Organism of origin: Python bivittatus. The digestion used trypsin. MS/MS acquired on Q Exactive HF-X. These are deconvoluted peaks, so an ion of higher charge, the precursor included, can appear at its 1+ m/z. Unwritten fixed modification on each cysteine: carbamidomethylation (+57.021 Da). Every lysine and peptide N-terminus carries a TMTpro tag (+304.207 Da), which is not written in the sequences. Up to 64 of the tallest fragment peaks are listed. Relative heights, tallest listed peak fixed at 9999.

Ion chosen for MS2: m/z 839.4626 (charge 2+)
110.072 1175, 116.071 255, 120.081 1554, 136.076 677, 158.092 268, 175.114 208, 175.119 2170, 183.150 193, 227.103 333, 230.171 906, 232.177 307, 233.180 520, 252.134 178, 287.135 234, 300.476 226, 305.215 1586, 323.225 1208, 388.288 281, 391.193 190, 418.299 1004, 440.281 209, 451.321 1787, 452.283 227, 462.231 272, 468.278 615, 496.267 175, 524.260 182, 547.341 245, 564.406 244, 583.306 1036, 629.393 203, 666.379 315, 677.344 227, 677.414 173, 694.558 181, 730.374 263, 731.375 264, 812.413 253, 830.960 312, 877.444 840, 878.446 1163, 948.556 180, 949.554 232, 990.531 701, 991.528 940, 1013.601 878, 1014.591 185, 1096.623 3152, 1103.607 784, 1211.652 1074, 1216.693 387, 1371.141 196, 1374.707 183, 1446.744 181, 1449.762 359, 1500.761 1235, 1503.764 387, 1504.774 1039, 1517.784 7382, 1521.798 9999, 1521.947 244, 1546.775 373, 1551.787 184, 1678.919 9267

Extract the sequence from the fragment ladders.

Precursor m/z 839.4626, charge 2+, neutral mass 1676.911 Da.

y series, read from the C-terminus, starting from water plus a proton (19.018):
y1 175.119: +156.101 = R
y3 391.193: +216.074 = possibly D + T, or E + S (order not shown)
y4 462.231: +71.038 = A
y ion 948.556: +486.325 = a gap (residues unknown)
Last y -> MH+ (whole peptide): 729.36 = a gap (residues unknown)

b-ion series, N-terminus onward, starting at 1.007 (a proton):
b1 468.278: +467.271 = Y with the terminal +304.21
b2 583.306: +115.028 = D
b3 730.374: +147.068 = F
b4 877.444: +147.070 = F
b5 990.531: +113.087 = L/I
b6 1103.607: +113.076 = L/I
b7 1216.693: +113.086 = L/I

Together the steps give YDFFLLLA[216.074]R, with each open stretch written as its mass. L is written for L/I.

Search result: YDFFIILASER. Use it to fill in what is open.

The gap of 216.074 is SE, calculated 216.075.
Total: 1676.910 Da calculated, 1676.911 Da from the precursor.

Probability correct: 85%
Could also be: YDFFILIASER (confidence 10%)
Ions assigned (top candidate): 120.081 = Imm-F | 136.076 = Imm-Y | 158.092 = y1-NH3 | 175.119 = y1 | 287.135 = y2-NH3 | 305.215 = cleaved tag | 391.193 = y3 | 440.281 = a1 | 462.231 = y4 | 468.278 = b1 | 583.306 = b2 | 730.374 = b3 | 830.960 = p-NH3++ | 877.444 = b4 | 948.556 = y8 | 990.531 = b5 | 1103.607 = b6 | 1216.693 = b7